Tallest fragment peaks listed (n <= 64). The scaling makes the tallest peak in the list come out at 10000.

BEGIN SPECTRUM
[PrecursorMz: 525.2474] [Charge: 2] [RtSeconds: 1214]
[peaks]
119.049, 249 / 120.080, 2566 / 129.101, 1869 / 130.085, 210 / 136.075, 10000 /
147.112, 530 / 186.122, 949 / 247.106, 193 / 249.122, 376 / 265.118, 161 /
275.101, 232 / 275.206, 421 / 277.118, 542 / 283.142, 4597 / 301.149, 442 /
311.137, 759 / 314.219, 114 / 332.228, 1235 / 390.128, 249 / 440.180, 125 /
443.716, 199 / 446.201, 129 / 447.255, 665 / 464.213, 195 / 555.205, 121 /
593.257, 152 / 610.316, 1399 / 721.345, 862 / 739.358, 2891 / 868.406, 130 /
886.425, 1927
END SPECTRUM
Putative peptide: YFEYDGKK (99%)
Formula: C50H68N10O15
Calculated monoisotopic mass: 1048.4866 Da
Explained intensity: 96%
Cleavages seen: 7 of 7
Measured neutral mass: 1048.480 Da
Stretches of unproven order: none
Explained peaks:
- 136.075: immonium Y
- 283.142: a2
- 739.358: y6
- 120.080: immonium F
- 886.425: y7
- 129.101: y1-H2O
- 610.316: y5
- 332.228: y3
- 186.122: internal GK
- 721.345: y6-H2O
- 311.137: b2
- 447.255: y4
- 277.118: internal FE
- 147.112: y1
- 301.149: internal DGK
- 275.206: y2
- 249.122: internal FE-CO
- 130.085: y1-NH3
- 443.716: y7 2+
- 464.213: internal YDGK
- 440.180: b3
- 555.205: internal FEYD
- 314.219: y3-H2O

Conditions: Protease: trypsin. Fragmentation was carried out by HCD, with Orbitrap Exploris 480 as the instrument.